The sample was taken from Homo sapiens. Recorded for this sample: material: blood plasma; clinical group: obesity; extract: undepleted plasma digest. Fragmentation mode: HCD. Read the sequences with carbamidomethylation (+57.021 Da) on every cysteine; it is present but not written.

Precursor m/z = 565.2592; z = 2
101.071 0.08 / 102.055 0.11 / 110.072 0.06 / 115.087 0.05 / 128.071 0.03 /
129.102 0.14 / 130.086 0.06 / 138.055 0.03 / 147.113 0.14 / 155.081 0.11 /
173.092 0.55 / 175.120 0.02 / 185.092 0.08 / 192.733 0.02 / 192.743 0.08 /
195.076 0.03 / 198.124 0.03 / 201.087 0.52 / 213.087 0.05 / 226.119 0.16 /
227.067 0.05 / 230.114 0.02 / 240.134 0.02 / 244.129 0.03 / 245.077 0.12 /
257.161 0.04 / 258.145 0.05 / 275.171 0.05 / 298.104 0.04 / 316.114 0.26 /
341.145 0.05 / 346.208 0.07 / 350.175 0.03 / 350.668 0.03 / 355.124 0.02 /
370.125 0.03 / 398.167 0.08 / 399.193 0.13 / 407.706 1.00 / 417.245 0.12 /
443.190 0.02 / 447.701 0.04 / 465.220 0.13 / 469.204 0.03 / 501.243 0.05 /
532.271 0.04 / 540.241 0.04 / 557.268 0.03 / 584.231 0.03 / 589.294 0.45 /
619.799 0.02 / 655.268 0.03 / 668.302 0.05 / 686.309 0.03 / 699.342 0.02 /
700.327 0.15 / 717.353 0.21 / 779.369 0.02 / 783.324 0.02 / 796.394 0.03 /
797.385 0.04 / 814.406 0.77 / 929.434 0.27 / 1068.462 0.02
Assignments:
147.113,y1 +K
275.171,y2 +Q
346.208,y3 +A
417.245,y4 +A
532.271,y5 +D
589.294,y6 +G
717.353,y7 +Q
814.406,y8 +P
407.706,y8^2+
929.434,y9 +D
465.220,y9^2+
201.087,b2 +AE
316.114,b3 +D
129.102,y1-H2O
130.086,y1-NH3
257.161,y2-H2O
258.145,y2-NH3
699.342,y7-H2O
700.327,y7-NH3
350.175,y7-H2O^2+
350.668,y7-NH3^2+
796.394,y8-H2O
797.385,y8-NH3
399.193,y8-NH3^2+
298.104,b3-H2O
173.092,a2
185.092,int. DP-CO
198.124,int. PQ-CO
213.087,int. DP
226.119,int. PQ
227.067,int. ED-H2O
245.077,int. ED
341.145,int. DPQ
398.167,int. DPQG
469.204,int. PQGDA
540.241,int. PQGDAA
101.071,immonium Q
102.055,immonium E
Likeliest peptide: AEDPQGDAAQK (confidence 99%)
Modifications: none
Formula: C45H72N14O20
Bonds covered: 9 of 10
Protein: Alpha-1-antitrypsin (SERPINA1, P01009)
Protein's organism: Homo sapiens
Order not shown by the fragments: A1-E2